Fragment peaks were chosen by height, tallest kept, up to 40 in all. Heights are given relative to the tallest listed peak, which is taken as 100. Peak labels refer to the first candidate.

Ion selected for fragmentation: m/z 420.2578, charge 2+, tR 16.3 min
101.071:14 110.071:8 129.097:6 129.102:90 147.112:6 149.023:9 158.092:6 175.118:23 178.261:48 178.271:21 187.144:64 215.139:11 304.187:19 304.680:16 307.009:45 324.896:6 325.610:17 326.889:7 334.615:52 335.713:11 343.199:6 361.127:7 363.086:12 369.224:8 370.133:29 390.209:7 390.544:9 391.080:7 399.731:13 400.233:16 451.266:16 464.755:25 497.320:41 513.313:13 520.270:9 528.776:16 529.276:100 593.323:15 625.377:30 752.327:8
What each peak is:
- y1 +K, 147.112
- y4 +PPR, 497.320
- y5 +Q, 625.377
- b2 +TI, 215.139
- b3 +Q, 343.199
- y1-H2O, 129.102
- y5-NH3++, 304.680
- b5-NH3, 520.270
- a2, 187.144
- imm Q, 101.071
Rank 1: TIQPPRK (prob. 80%)
Observed mass: 838.501 Da

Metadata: Baboons were injected in the striatum with small or large alpha-synuclein proteopathic seeds purified from Parkinson's disease brains to study prion-like spreading in primates. Proteomics of the putamen (local) and entorhinal cortex (distant) was performed to assess temporal and spatial responses to seed injection. The sample: organism: Papio (baboon). The digest was prepared with trypsin. Note that the data were acquired on Orbitrap Fusion Lumos with HCD fragmentation.